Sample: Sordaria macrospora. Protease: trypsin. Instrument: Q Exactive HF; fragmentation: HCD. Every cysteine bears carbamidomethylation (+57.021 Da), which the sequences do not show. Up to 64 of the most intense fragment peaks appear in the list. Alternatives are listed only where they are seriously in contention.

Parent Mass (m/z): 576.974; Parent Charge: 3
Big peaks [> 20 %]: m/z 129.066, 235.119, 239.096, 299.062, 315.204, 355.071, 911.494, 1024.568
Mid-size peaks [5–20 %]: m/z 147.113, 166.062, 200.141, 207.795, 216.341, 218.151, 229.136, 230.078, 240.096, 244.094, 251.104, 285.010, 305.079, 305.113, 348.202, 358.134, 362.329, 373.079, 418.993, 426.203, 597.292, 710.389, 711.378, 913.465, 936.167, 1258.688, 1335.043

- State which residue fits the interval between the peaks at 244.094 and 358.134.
  The step is 114.040; asparagine (N) has residue mass 114.043 and matches it.

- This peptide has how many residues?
  Number of residues: 17.

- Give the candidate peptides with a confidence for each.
  AGDNIPHISLSTAHPAK, probability 99%

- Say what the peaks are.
  129.066 b(2) | 147.113 y(1) | 200.141 y(2)-H2O | 218.151 y(2) | 244.094 b(3) | 315.204 y(3) | 348.202 int(IPH) | 358.134 b(4) | 711.378 y(7) | 911.494 y(9) | 1024.568 y(10) | 1258.688 y(12)